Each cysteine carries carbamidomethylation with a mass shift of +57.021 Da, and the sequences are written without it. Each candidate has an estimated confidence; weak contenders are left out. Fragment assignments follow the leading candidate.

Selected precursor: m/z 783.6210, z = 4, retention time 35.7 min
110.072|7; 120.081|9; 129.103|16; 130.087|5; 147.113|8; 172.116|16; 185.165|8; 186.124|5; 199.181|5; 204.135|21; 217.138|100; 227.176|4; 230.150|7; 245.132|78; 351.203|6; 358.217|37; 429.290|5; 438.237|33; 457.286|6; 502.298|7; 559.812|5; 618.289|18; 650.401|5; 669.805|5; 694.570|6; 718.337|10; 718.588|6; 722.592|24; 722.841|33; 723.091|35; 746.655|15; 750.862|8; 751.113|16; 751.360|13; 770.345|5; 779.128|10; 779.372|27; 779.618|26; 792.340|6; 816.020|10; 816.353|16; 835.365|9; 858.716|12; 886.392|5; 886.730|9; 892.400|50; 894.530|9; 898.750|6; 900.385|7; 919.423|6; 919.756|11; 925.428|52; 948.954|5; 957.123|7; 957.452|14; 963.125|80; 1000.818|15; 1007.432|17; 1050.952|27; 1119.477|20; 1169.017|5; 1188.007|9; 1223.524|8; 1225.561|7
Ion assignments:
- 147.113: y1+
- 204.135: y2+
- 351.203: y3+
- 438.237: y4+
- 618.289: y10++
- 835.365: y14++
- 1007.432: y17++
- 1050.952: y18++
- 1119.477: y19++
- 746.655: y19+++
- 1188.007: y20++
- 792.340: y20+++
- 1223.524: y21++
- 816.020: y21+++
- 858.716: y22+++
- 892.400: y23+++
- 925.428: y24+++
- 963.125: y25+++
- 722.592: y25++++
- 1000.818: y26+++
- 750.862: y26++++
- 245.132: b2+
- 358.217: b3+
- 457.286: b4+
- 894.530: b8+
- 559.812: b10++
- 948.954: b17++
- 898.750: b23+++
- 129.103: y1-H2O+
- 130.087: y1-NH3+
- 186.124: y2-H2O+
- 770.345: y7-NH3+
- 217.138: a2+
- 429.290: a4+
- 779.372: parent-NH3++++
- 199.181: internal LL-CO
- 227.176: internal LL
- 230.150: internal TK
- 110.072: imm(H)
- 120.081: imm(F)
- 722.841: y25++++ iso1
- 723.091: y25++++ iso2
- 751.113: y26++++ iso1
- 751.360: y26++++ iso2
- 779.618: parent-NH3++++ iso1
- 816.353: y21+++ iso1
Assignment: MLLVTKAHHSSQEMSSEYREYADSFGK
ID confidence: almost certain, 99%
Chemical formula: C135H207N37O45S2
Precursor mass error: +1.9 ppm
Intensity explained: 87%
Taxon: Homo sapiens
Residues the ladder does not order: S11-E13, M14-E17, Y18-D23

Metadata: The sample originates from Homo sapiens. The peptides result from digestion with trypsin. The fragmentation method was HCD.